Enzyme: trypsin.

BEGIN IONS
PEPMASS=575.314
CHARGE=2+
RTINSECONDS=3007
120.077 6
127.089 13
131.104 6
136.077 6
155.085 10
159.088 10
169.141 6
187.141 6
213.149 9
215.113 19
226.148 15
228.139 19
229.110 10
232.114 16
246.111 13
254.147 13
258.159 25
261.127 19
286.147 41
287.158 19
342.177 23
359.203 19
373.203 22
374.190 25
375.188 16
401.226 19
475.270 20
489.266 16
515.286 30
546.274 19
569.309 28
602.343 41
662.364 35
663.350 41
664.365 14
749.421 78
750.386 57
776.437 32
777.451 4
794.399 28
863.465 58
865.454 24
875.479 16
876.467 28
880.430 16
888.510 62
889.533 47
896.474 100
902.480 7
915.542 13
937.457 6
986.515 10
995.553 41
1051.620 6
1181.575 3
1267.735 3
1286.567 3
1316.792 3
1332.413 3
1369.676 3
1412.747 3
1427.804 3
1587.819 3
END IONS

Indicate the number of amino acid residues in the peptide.
It contains 10 residues.

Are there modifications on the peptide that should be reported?
No, none.

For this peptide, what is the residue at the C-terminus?
Residue: lysine (K).

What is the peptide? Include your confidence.
- GPVFFINVEK (strong)

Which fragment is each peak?
254.147 b(3); 401.226 b(4); 489.266 y(4); 602.343 y(5); 749.421 y(6); 896.474 y(7); 986.515 b(9)-17; 995.553 y(8)

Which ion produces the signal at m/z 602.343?
Ion: y(5). m/z: 602.343. Corresponds to the last 5 residues (INVEK), charge 1+.